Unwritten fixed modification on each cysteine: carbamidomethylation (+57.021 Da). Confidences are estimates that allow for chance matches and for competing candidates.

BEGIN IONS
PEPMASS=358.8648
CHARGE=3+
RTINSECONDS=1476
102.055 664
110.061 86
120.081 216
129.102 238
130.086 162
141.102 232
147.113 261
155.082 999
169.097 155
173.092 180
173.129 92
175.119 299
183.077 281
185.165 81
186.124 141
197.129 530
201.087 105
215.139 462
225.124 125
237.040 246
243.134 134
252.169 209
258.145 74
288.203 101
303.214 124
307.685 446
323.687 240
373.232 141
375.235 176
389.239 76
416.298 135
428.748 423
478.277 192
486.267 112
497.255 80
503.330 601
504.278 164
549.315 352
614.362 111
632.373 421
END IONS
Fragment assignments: 147.11 (y1 +K); 303.21 (y2 +R); 416.30 (y3 +L); 503.33 (y4 +S); 252.17 (y4^2); 632.37 (y5 +E); 373.23 (y6^2 +L); 201.09 (b2 +EA); 129.10 (y1-H2O); 130.09 (y1-NH3); 614.36 (y5-H2O); 307.69 (y5-H2O^2); 428.75 (y7-H2O^2); 183.08 (b2-H2O); 102.06 (a1); 173.09 (a2); 215.14 (int(EL-CO)); 225.12 (int(EL-H2O)); 243.13 (int(EL)); 486.27 (int(ESLR))
First choice: EAELESLRK, probability 99%
Elemental formula: C45H79N13O17
Monoisotopic mass: 1073.5717 Da
Matched intensity: 54%
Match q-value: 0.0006
Residues whose order the peaks leave open: E1-A2

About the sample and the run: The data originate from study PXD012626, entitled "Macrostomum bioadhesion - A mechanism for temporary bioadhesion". Source organism: Macrostomum lignano. Conditions of this sample: strain: DV1. The proteins underwent trypsin digestion. MS2 spectra: HCD, acquired on Q Exactive.